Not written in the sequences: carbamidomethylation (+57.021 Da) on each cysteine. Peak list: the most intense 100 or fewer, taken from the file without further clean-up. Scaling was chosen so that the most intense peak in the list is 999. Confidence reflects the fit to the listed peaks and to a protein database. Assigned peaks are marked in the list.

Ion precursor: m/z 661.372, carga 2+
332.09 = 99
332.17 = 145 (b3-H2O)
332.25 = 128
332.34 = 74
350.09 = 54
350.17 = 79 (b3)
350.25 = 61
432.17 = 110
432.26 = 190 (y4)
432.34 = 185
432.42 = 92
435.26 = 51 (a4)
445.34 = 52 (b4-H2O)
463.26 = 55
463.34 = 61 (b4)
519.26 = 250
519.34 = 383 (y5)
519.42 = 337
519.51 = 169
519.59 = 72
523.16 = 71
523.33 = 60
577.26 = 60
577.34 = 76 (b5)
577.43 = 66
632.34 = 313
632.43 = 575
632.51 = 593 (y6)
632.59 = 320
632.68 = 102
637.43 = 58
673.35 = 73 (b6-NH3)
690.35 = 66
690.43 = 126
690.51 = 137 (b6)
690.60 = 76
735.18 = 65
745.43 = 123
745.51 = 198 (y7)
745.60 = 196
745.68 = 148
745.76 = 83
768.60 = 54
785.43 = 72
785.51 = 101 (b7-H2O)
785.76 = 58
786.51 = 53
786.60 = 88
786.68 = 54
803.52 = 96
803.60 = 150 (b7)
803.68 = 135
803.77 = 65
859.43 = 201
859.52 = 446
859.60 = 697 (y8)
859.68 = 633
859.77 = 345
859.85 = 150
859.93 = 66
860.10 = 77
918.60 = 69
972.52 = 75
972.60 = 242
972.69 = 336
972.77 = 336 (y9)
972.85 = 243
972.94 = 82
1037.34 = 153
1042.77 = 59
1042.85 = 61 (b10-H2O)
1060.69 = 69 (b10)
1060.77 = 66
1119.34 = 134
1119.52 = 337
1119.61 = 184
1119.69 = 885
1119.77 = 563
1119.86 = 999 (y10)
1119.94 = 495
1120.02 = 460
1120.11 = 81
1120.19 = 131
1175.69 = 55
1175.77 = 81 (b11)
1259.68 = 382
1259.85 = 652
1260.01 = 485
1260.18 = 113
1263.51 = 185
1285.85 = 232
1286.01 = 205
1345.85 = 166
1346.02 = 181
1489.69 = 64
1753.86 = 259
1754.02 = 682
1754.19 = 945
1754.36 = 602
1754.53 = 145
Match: TTFLNIISGLDK - highly likely, 90%
Modifications: none
Formula: C60H100N14O19
Theoretical neutral mass: 1320.7289 Da
Share of listed intensity explained: 21%
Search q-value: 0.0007
Measured neutral mass: 1320.729 Da
Residues the ladder does not order: G9-L10

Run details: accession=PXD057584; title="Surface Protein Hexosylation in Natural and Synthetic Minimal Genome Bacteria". Species listed for the study: Mycoplasmoides genitalium G37 and Mycoplasma mycoides subsp. capri str. GM12. Protein cleavage by trypsin. MS instrument: LTQ Orbitrap Velos Pro. MS2 resolution: low (0.5 m/z tolerance).